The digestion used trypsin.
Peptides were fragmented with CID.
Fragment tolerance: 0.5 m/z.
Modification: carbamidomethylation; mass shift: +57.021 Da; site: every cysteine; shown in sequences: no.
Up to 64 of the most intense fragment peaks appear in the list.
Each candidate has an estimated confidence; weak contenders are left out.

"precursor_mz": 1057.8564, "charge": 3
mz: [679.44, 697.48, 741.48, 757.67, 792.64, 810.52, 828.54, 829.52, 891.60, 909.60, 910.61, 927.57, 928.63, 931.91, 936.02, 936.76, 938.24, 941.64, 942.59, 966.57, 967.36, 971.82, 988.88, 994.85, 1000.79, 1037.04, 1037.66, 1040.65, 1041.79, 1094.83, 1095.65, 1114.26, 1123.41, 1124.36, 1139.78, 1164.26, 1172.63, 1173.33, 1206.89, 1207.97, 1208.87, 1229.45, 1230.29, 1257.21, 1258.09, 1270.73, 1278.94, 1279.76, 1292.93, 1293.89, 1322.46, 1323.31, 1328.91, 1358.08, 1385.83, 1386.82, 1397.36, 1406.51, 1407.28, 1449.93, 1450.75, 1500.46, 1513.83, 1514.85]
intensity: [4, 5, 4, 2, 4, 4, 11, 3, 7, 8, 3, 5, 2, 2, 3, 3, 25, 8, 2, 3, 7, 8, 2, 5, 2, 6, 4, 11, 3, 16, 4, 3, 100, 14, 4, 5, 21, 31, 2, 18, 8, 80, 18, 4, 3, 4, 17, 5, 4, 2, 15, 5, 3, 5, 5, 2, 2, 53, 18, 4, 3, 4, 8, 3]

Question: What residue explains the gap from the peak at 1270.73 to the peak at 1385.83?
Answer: Here the gap is 115.10, a match for aspartate (D) with its residue mass of 115.03.

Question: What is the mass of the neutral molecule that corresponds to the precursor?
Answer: 3170.547 Da, i.e. (m/z − 1.00728) × 3.

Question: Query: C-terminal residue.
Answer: Lysine, symbol K.

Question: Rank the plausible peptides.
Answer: ATTSPASVLVGDMADEIGADMVVLSSEAVHAK
ID confidence: 99%
Competing matches: none close

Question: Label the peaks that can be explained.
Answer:
y22^2: 1123.41
y24^2: 1229.45
y28^2: 1406.51
y28^3: 938.24
y23^2 or b24^2: 1172.63
y25^2: 1278.94
y21^2: 1094.83
y26^2: 1322.46
y10: 1040.65
y8 or b9: 828.54
b10-18: 909.60
y15: 1513.83
y9: 941.64
y20^2: 1037.04
y13: 1385.83
b10: 927.57
y7: 741.48
y29^2: 1449.93
y12: 1270.73
y30^2: 1500.46
y11: 1139.78
y15 13C: 1514.85
b10-18 13C: 910.61
y18^2: 936.02
y10 13C: 1041.79
b11-18: 966.57
y13 13C: 1386.82
b10 13C: 928.63

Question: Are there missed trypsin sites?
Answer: No missed cleavages.

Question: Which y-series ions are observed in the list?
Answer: y7, y9, y10, y11, y12, y13, y15, y18, y20, y21, y22, y24, y25, y26, y28, y29 and y30.

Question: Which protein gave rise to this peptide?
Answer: UspA domain-containing protein (CHLRE_15g638400v5, A0A2K3CWT8), residues 123 to 154.